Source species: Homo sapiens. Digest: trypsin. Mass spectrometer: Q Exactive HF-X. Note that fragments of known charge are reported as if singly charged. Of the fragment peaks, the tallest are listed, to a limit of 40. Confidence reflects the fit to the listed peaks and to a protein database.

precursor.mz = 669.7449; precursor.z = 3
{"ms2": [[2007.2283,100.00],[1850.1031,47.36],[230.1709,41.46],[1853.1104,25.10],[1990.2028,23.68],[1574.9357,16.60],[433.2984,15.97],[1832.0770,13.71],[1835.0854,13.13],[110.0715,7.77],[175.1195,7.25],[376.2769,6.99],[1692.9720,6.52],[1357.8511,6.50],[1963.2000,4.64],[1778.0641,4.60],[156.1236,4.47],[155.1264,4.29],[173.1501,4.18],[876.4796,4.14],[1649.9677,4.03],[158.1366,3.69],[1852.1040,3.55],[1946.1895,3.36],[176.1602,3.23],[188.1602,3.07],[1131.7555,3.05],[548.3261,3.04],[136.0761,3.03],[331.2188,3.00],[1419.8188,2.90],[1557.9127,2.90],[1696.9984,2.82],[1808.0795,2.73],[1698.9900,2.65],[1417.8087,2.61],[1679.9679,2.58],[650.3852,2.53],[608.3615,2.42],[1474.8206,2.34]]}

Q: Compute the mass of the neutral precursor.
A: It comes to 2006.213 Da, via (m/z − 1.00728) × 3.

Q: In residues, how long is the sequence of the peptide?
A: Residues: 11.

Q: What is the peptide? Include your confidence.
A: [TMT6plex]-TYRPELIK[TMT6plex]DGK[TMT6plex]
Posterior probability: 99%

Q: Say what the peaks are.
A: [(136.0761, "Y immonium"), (230.1709, "whole tag"), (331.2188, "b1"), (376.2769, "y1"), (433.2984, "y2"), (548.3261, "y3"), (650.3852, "b3"), (876.4796, "b5"), (1131.7555, "y6"), (1357.8511, "y8"), (1557.9127, "b9-NH3"), (1574.9357, "b9"), (2007.2283, "prec")]

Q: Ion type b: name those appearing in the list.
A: b1, b3, b5 and b9.